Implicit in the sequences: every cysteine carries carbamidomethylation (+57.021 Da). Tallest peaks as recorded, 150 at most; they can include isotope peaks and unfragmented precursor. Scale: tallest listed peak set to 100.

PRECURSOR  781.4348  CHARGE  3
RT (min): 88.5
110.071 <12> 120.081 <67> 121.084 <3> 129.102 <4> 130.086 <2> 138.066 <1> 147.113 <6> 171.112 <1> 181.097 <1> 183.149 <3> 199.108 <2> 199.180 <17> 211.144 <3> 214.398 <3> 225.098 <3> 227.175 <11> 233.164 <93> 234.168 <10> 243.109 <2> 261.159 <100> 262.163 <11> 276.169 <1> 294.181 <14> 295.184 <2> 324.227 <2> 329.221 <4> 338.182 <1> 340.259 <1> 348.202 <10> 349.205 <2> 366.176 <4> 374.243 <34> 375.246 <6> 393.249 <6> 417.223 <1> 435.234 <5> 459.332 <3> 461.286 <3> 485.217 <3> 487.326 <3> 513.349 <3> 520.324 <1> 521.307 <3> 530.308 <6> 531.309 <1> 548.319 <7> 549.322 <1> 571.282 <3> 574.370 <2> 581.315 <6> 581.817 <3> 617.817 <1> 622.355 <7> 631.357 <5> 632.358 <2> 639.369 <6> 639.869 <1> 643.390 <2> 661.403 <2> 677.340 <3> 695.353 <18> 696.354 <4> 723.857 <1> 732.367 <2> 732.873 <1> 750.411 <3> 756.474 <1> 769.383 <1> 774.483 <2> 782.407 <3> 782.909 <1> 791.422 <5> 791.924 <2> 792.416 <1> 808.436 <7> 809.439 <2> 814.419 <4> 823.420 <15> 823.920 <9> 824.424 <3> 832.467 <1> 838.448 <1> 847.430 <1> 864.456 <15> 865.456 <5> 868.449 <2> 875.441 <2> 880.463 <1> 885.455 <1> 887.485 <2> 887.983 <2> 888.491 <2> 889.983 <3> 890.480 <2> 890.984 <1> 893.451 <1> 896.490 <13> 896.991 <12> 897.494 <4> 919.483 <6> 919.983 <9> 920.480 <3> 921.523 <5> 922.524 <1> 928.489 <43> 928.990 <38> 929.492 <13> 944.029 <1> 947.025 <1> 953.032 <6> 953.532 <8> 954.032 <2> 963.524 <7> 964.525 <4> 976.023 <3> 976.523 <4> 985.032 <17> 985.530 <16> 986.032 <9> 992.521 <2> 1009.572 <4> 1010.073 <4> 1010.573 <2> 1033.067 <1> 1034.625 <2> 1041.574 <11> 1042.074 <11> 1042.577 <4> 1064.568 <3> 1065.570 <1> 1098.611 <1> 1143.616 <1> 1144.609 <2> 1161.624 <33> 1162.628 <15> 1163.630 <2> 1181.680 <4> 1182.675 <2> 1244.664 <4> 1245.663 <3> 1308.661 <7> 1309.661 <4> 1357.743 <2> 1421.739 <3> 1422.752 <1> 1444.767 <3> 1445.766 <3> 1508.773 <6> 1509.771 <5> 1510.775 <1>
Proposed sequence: FLIIPLHSLM[Oxidation]PTVNQTQVFK
P(correct): 0.99
Other contenders: nothing close
PTMs: oxidation on M10
Formula: C110H176N26O28S
Precursor mass error: -1.8 ppm
Matched intensity: 89%
Backbone bonds with an ion: 17 of 19
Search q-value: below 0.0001
Protein match: ATP-dependent DNA/RNA helicase DHX36 (Dhx36, Q8VHK9)
Protein's organism: Mus musculus
Residues the ladder does not order: F1-L2, P5-L6
Marked peaks: immonium H at 110.071 | immonium F at 120.081 | immonium F M+1 at 121.084 | y1-H2O+ at 129.102 | y1-NH3+ at 130.086 | y1+ at 147.113 | PT-CO internal at 171.112 | PT-H2O internal at 181.097 | IP-CO internal at 183.149 | PT internal at 199.108 | LI-CO internal at 199.180 | IP internal at 211.144 | HS internal at 225.098 | LI internal at 227.175 | a2+ at 233.164 | a2+ M+1 at 234.168 | NQ internal at 243.109 | b2+ at 261.159 | b2+ M+1 at 262.163 | y2-H2O+ at 276.169 | y2+ at 294.181 | y2+ M+1 at 295.184 | IIP internal at 324.227 | LHS internal at 338.182 | LII internal at 340.259 | PLH internal at 348.202 | PLH internal M+1 at 349.205 | b3+ at 374.243 | b3+ M+1 at 375.246 | y3+ at 393.249 | PLHS internal at 435.234 | a4+ at 459.332 | IPLH internal at 461.286 | HSLM[Oxidation] internal at 485.217 | b4+ at 487.326 | y4+ at 521.307 | PLHSL internal at 548.319 | PLHSL internal M+1 at 549.322 | y10++ at 581.315 | y10++ M+1 at 581.817 | y5+ at 622.355 | PLHSLM[Oxidation] internal at 695.353 | PLHSLM[Oxidation] internal M+1 at 696.354 | y6+ at 750.411 | y14-CH4SO++ at 791.422 | y14-CH4SO++ M+1 at 791.924 | y14-H2O++ at 814.419 | y14++ at 823.420 | y14++ M+1 at 823.920 | y14++ M+2 at 824.424 | y7-NH3+ at 847.430 | y7+ at 864.456 | y7+ M+1 at 865.456 | y16-CH4SO++ at 896.490 | y16-CH4SO++ M+1 at 896.991 | y16-CH4SO++ M+2 at 897.494 | y16-H2O++ at 919.483 | y16-NH3++ at 919.983 | y16-NH3++ M+1 at 920.480 | y16++ at 928.489 | y16++ M+1 at 928.990 | y16++ M+2 at 929.492 | y17-CH4SO++ at 953.032 | y17-CH4SO++ M+1 at 953.532 | y17-CH4SO++ M+2 at 954.032 | y8+ at 963.524 | y8+ M+1 at 964.525 | y17-H2O++ at 976.023 | y17-H2O++ M+1 at 976.523 | y17++ at 985.032 | y17++ M+1 at 985.530 | y17++ M+2 at 986.032 | y18-CH4SO++ at 1009.572 | y18-CH4SO++ M+1 at 1010.073 | y18-CH4SO++ M+2 at 1010.573 | y18++ at 1041.574 | y18++ M+1 at 1042.074 | y18++ M+2 at 1042.577 | y9+ at 1064.568 | y9+ M+1 at 1065.570 | y10-H2O+ at 1143.616 | y10+ at 1161.624 | y10+ M+1 at 1162.628 | y10+ M+2 at 1163.630 | b10+ at 1181.680 | b10+ M+1 at 1182.675 | y11-CH4SO+ at 1244.664 | y11-CH4SO+ M+1 at 1245.663 | y11+ at 1308.661 | y11+ M+1 at 1309.661 | y12-CH4SO+ at 1357.743 | y12+ at 1421.739 | y12+ M+1 at 1422.752 | y13-CH4SO+ at 1444.767 | y13-CH4SO+ M+1 at 1445.766 | y13+ at 1508.773 | y13+ M+1 at 1509.771 | y13+ M+2 at 1510.775

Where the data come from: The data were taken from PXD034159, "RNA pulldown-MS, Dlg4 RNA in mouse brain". The material is from Mus musculus. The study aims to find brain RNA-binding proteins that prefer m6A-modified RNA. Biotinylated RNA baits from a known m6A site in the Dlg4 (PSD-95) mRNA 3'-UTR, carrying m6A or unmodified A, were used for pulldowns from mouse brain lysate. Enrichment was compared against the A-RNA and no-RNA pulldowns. Sample details: material: brain lysate; extract: RNA pulldown eluate (biotin elution). The sample was digested using trypsin. The measurements were made on Q Exactive HF.